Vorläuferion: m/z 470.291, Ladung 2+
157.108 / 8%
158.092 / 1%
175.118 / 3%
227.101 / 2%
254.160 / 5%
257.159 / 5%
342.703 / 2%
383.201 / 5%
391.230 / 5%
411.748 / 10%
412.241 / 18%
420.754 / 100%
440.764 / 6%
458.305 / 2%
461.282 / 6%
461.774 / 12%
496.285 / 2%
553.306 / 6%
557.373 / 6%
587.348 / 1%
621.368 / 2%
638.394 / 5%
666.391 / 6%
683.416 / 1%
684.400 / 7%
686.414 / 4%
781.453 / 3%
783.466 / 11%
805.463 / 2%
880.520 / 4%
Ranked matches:
  RPELGLRV, 0.99
Chemical formula: C41H74N14O11; Calculated mass: 938.5661 Da; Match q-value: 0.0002; Neutral mass: 938.567 Da; Order not fixed by the main ion series: none
Peak labels:
* 254.160 = b2
* 257.159 = y2-NH3
* 383.201 = b3
* 411.748 = b7++
* 461.282 = prec-H2O++
* 461.774 = prec-NH3++
* 496.285 = b4
* 553.306 = b5
* 557.373 = y5
* 638.394 = a6
* 666.391 = b6
* 686.414 = y6
* 783.466 = y7
* 805.463 = b7-NH3

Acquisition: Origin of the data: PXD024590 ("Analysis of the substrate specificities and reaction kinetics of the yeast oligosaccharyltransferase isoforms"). The sample was taken from Saccharomyces cerevisiae. Recorded for this sample: strain: BY4742 derivative; material: purified oligosaccharyltransferase complex; genotype: OST3 complex only (ost6 deletion, OST3 overexpression, OST4-1D4 tag); extract: tryptic peptides, EndoH deglycosylated. Enzymatic digestion was performed using trypsin. Fragment spectra were generated by HCD and measured on Q Exactive.